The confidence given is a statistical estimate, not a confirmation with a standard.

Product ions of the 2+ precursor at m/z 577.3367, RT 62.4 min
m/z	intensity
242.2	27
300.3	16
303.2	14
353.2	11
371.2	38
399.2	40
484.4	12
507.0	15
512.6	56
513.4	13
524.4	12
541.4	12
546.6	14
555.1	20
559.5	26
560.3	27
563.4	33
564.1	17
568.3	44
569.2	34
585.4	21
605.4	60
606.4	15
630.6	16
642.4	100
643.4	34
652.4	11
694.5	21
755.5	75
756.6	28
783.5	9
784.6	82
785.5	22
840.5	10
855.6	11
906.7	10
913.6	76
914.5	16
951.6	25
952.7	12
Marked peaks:
585.4	y5
642.4	y6 +G
755.5	y7 +L
300.3	b3 +IDA
399.2	b4 +V
484.4	a5
541.4	a6
951.6	a10
568.3	p-H2O^2
643.4	y6 iso1
756.6	y7 iso1
Peptide: IDAVLGPAIER [good]
Mods: none
Chemical formula: C51H88N14O16
Mass error: +7.4 ppm
Explained intensity: 36%
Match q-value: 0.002
Taxon: Myxococcus xanthus
Measured neutral mass: 1152.659 Da

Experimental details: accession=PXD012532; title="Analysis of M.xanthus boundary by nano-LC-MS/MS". Sample from Myxococcus xanthus DK 1622. Experimental condition: strain: DK1622; material: colony cells from interaction zone; medium: CTT agar (1.5%); pairing: wild type with wild type (non-boundary); genotype: wild type. Peptides were generated by digestion with trypsin. These are CID spectra acquired on LTQ Orbitrap Velos. The fragment scans are low resolution (about ±0.5 m/z).